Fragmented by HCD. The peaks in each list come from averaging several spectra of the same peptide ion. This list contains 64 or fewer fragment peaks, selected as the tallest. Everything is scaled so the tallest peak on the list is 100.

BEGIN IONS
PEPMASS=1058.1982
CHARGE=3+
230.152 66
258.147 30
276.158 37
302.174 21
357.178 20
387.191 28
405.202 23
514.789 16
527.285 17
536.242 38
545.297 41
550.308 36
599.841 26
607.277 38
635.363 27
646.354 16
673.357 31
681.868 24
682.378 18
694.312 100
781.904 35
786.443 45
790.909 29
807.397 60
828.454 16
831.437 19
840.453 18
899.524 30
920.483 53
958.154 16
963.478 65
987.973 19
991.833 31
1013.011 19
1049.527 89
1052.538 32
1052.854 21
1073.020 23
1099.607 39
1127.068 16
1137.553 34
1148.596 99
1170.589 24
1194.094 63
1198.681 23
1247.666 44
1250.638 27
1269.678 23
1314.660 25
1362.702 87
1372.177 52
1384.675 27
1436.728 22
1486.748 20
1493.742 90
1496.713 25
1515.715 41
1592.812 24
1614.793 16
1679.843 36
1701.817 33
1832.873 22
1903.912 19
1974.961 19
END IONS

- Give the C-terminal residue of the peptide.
  Lysine, written K.

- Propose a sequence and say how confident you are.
  SITKDQIIEAVAAMSVMDVVELISAMEEK with a sodium ion in place of a proton (+21.982 Da) (unlocalised) (near certain)

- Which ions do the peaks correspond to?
  276.16	y2
405.20	y3
536.24	y4
607.28	y5
694.31	y6
807.40	y7
920.48	y8
1049.53	y9
1148.60	y10
1247.67	y11
1592.81	y14
1137.55	y21++
1194.09	y22++
1250.64	y23++
1314.66	y24++
1372.18	y25++
1486.75	y27++
302.17	b3
545.30	b5
673.36	b6
786.44	b7
899.52	b8
646.35	b12++
681.87	b13++
790.91	b15++
963.48	b18++
1013.01	b19++
1127.07	b21++
258.15	y2-H2O
387.19	y3-H2O
527.29	b5-H2O
781.90	b15-H2O++
831.44	b16-H2O++
1052.54	p-NH3+++
230.15	internal TK
357.18	internal DQI
682.38	b13++ isotope

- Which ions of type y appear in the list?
  y2, y3, y4, y5, y6, y7, y8, y9, y10, y11, y14, y21, y22, y23, y24, y25 and y27.